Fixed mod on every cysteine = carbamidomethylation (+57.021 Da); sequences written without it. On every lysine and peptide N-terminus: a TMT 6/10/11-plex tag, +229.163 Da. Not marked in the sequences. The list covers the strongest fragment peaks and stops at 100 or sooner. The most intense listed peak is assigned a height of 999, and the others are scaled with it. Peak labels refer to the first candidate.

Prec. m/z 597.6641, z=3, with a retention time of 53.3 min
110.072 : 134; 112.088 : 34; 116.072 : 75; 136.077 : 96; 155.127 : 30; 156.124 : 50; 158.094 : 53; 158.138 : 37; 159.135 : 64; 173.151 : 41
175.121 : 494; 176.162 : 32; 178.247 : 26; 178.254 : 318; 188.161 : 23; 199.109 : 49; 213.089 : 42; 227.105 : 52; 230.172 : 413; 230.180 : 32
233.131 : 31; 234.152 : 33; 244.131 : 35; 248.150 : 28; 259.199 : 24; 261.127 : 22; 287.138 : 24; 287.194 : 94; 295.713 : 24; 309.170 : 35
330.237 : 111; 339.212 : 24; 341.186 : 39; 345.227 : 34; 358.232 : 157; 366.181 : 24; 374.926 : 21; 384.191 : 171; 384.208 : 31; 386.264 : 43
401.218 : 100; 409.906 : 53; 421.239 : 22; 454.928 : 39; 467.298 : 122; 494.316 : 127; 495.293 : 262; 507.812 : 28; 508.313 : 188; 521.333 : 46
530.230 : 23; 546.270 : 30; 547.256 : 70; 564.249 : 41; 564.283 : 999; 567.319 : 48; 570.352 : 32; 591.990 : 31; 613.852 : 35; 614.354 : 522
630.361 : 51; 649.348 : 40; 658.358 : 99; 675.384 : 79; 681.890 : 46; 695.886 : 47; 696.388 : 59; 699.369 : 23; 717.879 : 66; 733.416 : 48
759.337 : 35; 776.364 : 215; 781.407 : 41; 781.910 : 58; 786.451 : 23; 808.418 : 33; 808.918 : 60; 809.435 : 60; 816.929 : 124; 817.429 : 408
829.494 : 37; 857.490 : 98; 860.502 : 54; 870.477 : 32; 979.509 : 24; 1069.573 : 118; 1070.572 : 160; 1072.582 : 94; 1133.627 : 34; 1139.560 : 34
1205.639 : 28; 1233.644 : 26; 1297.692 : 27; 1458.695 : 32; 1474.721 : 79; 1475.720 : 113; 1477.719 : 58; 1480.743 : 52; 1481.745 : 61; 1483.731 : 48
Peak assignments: 110.07 [imm. H], 112.09 [imm. R-NH3], 136.08 [imm. Y], 158.09 [y1-NH3], 175.12 [y1], 199.11 [int(PE-CO)], 213.09 [int(PD)], 227.11 [int(PE)], 230.17 [tag ion], 233.13 [int(YP-CO)], 248.15 [b3 2+], 259.20 [a1], 261.13 [int(YP)], 287.14 [y2-NH3], 287.19 [b1], 330.24 [a2], 358.23 [b2], 384.19 [y3-NH3], 401.22 [y3], 467.30 [a3], 495.29 [b3], 508.31 [b5 2+], 521.33 [int(YK)], 546.27 [y4-H2O], 547.26 [y4-NH3], 564.28 [y4], 567.32 [y7 2+], 570.35 [int(KPD)], 591.99 [p-NH3 3+], 614.35 [b7 2+], 630.36 [a4], 658.36 [b4], 695.89 [b8 2+], 696.39 [b8 2+ isotope], 733.42 [int(YKPD)], 759.34 [y6-NH3], 776.36 [y6], 1133.63 [y7]
Putative IDs:
1. GAHYKPDYPER - firm
Modified residues: only the fixed ones
Molecular formula: C76[13C]8H125N19[15N]2O22
Monoisotopic mass: 1789.9517 Da
Error: +10.5 ppm
Share of listed intensity explained: 58%
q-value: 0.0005
Source protein: succinate dehydrogenase (Dhaf_0744, B8FW22)
Protein positions: 527-537
Neutral mass: 1789.970 Da

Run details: The biological source of the sample is Desulfitobacterium hafniense DCB-2. The sample: strain: DCB-2; material: cells; extract: OFF-Gel peptide fraction; fraction: 09. The sample was digested using trypsin. The mass spectrometer used was Orbitrap Fusion Lumos, with HCD as the fragmentation method.